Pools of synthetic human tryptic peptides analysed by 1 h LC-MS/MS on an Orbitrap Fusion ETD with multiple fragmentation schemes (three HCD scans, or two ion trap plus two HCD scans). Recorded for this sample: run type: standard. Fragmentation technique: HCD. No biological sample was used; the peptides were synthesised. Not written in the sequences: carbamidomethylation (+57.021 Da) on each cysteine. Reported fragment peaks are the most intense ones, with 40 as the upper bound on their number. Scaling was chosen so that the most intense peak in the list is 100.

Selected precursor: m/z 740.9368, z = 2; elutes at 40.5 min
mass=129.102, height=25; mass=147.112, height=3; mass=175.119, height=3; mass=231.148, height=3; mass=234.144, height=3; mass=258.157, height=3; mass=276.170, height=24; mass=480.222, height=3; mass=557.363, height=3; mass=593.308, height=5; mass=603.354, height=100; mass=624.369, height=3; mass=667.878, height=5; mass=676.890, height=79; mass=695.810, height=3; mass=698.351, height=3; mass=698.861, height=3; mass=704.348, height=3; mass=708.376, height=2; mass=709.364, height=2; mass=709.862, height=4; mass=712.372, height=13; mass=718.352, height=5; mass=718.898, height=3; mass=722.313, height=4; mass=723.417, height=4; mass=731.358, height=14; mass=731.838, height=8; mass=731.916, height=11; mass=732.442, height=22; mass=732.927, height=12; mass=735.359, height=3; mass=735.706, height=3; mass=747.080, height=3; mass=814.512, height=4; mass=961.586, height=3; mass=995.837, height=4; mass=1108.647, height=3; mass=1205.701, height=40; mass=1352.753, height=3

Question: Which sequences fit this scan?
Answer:
1. KFPFFTRPLLSK [99%]

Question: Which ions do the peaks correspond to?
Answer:
mz,ion
129.10,y1-H2O
147.11,y1
234.14,y2
258.16,b2-H2O
276.17,b2
557.36,y5
603.35,y10^2+
624.37,b10^2+
667.88,b11^2+
676.89,y11^2+
814.51,y7
961.59,y8
1108.65,y9
1205.70,y10
1352.75,y11

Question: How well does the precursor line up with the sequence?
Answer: From the calculated m/z, 740.9374, an error of -0.8 ppm follows.